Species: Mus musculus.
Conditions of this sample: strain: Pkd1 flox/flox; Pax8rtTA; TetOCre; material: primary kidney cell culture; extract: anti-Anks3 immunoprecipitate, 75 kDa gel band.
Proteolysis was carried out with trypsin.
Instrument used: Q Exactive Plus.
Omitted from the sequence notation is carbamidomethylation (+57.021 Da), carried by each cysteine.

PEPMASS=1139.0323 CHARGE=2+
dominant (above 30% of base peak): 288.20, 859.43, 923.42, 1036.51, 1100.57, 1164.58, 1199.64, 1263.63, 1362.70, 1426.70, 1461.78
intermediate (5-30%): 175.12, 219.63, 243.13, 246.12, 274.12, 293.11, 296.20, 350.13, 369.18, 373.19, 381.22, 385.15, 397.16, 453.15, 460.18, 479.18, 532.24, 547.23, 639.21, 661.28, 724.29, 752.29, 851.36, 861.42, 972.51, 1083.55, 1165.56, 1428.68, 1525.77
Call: DAYECLVYVQLPFM[Oxidation]EDLR
Estimated confidence: 0.99
Molecular formula: C102H153N23O32S2 | Calculated mass: 2276.0493 Da | Error: +0.3 ppm | Matched intensity: 89% | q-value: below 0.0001 | Source protein: X-ray repair cross-complementing protein 5 (Xrcc5, P27641) | Protein positions: 414-431 | Neutral mass: 2276.050 Da
Interpreted peaks: y1 at 175.12, int CL-CO at 246.12, int CL at 274.12, y2 at 288.20, int YE at 293.11, b3 at 350.13, int CLV at 373.19, int YEC at 453.15, b4 at 479.18, b5 at 639.21, a6 at 724.29, b6 at 752.29, b7 at 851.36, y7-CH4SO at 859.43, y7 at 923.42, y8-CH4SO at 972.51, y8 at 1036.51, y9-CH4SO at 1100.57, y9 at 1164.58, y10-CH4SO at 1199.64, y10 at 1263.63, y11-CH4SO at 1362.70, y11 at 1426.70, y12-CH4SO at 1461.78, y12 at 1525.77